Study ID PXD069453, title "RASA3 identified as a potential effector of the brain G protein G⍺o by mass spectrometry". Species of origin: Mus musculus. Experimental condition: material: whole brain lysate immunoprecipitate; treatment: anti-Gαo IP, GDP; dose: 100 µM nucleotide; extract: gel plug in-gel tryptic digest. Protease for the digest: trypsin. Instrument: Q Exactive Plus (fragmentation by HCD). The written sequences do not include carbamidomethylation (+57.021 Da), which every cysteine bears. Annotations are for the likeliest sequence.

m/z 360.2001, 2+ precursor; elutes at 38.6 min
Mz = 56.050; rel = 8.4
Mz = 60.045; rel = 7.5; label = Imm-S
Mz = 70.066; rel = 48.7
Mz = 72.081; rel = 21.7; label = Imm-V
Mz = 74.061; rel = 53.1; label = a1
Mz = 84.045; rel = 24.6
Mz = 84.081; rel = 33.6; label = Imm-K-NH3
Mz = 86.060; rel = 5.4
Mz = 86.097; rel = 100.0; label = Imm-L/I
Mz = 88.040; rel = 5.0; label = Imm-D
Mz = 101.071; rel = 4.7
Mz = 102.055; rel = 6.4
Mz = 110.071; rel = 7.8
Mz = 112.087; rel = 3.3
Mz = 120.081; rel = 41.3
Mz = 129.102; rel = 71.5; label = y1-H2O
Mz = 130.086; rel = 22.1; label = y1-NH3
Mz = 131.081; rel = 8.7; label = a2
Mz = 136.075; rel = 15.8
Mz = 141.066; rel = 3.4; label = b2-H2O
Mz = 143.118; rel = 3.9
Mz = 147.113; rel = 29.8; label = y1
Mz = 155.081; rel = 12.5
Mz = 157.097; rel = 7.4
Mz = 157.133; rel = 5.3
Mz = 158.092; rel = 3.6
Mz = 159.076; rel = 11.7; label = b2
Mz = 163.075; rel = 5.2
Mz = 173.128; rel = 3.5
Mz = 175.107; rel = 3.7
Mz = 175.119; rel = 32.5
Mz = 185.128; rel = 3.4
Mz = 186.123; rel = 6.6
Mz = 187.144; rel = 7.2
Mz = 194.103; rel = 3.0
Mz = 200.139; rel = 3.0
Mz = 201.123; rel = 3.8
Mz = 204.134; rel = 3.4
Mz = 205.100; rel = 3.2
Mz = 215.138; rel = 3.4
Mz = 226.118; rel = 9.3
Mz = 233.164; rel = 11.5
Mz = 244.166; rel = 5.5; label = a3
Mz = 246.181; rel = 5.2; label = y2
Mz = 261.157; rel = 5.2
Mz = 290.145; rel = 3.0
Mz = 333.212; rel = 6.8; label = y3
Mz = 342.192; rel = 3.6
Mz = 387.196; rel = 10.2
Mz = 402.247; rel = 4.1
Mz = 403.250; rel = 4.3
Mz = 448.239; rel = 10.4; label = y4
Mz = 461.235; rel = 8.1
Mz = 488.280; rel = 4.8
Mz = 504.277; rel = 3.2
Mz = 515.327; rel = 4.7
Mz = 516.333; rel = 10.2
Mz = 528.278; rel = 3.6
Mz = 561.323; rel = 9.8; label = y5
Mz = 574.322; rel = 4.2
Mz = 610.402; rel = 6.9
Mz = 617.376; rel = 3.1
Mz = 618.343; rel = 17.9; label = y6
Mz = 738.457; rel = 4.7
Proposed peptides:
  TGLDSVK (99%)
Modifications: none; Chemical formula: C30H54N8O12; Error: -0.7 ppm; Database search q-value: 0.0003; Organism: Mus musculus; Residues whose order the peaks leave open: none